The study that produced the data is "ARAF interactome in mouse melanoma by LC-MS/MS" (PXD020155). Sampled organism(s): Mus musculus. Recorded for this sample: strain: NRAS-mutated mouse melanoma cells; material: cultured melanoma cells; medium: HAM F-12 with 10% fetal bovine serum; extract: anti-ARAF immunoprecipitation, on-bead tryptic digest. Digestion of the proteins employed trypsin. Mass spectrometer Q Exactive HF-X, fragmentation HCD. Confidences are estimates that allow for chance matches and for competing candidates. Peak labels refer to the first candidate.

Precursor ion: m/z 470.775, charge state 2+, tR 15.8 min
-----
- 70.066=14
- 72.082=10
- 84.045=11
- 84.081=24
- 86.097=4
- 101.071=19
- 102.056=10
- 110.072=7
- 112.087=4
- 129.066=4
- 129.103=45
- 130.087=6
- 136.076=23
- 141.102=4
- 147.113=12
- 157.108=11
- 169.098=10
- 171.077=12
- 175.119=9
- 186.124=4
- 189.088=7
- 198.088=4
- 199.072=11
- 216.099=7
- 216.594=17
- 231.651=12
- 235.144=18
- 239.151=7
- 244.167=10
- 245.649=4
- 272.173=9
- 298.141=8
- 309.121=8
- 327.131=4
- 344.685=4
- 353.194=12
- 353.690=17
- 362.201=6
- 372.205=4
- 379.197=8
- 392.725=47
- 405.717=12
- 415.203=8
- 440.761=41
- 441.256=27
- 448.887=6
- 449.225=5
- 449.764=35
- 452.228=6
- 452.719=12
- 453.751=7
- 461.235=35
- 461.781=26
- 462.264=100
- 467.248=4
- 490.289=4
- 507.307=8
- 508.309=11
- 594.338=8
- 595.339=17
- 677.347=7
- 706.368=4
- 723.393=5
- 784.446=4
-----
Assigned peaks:
70.066,imm P
72.082,imm V
84.045,imm E-H2O
101.071,imm Q
102.056,imm E
112.087,imm R-NH3
157.108,y1-H2O
175.119,y1
239.151,b2-NH3
272.173,y2
462.264,precursor-NH3²⁺
Call: VREQRPR
ID confidence: very low, 35%
Other candidates: another sequence or form (medium, 65%)